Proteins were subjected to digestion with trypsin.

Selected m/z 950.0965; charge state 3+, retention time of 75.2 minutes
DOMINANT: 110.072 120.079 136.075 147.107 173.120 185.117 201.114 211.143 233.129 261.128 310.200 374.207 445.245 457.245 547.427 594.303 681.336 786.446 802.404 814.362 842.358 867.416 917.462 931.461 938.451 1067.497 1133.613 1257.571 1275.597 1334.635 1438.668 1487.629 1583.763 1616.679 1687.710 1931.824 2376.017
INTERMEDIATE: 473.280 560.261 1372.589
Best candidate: YPIVSIEDPFAEDDW(+3.99)EAWSHFYK (probable, 90%)
Modified residues: oxidation to kynurenine on W15 | Formula: C135H178N28O41 | Explained intensity: 56% | Cleavages seen: 14 of 22 | Observed mass: 2847.268 Da
Peak annotations: 110.072 Imm-H, 120.079 Imm-F, 136.075 Imm-Y, 211.143 internal-PI, 233.129 a2, 374.207 b3, 457.245 y3, 473.280 b4, 594.303 y4, 681.336 y5, 867.416 y6, 917.462 b8, 938.451 y7, 1067.497 y8, 1257.571 y9, 1372.589 y10, 1487.629 y11, 1616.679 y12, 1687.710 y13, 1931.824 y15, 2376.017 y19